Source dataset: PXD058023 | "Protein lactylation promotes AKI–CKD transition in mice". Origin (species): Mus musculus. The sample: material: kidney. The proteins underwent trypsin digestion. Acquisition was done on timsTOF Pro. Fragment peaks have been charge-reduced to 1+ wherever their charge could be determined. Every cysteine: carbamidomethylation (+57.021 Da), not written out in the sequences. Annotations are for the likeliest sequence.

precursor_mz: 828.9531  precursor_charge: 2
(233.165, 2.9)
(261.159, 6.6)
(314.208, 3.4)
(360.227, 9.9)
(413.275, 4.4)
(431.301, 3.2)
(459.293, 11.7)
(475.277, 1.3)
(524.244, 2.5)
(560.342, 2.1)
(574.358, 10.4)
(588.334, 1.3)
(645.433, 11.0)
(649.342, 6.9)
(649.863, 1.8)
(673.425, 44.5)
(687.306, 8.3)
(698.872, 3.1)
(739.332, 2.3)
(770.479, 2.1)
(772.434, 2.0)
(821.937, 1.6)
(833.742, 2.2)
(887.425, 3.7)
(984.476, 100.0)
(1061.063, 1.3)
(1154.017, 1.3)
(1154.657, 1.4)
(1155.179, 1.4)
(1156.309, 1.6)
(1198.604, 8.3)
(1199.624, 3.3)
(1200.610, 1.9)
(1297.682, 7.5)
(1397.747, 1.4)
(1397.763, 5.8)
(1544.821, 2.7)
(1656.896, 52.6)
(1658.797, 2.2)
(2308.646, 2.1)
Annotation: y4 (524.244), y5 (687.306), y7 (887.425), y8 (984.476), y9 (1198.604), y10 (1297.682), y10++ (649.342), y11++ (698.872), b2 (261.159), b3 (360.227), b4 (459.293), b5 (673.425), b6 (770.479), a2 (233.165), a4 (431.301), a5 (645.433), p (1656.896), int VK(+86.04) (314.208), int VVK(+86.04) (413.275), int FVVK(+86.04) (560.342), int PSLYYD (739.332)
Best match: LFVVK(+86.04)PSLYYDAR
ID confidence: 90%
Lower-ranked matches: n/a
Modified residues: hydroxyisobutyrylation on K5; Chemical formula: C80H121N17O21; Mass error: -0.4 ppm; Matched intensity: 86%; Bond coverage: 7 of 12; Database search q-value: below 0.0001; Measured neutral mass: 1655.892 Da; Residues the ladder does not order: L1-F2, S7-L8, Y10-R13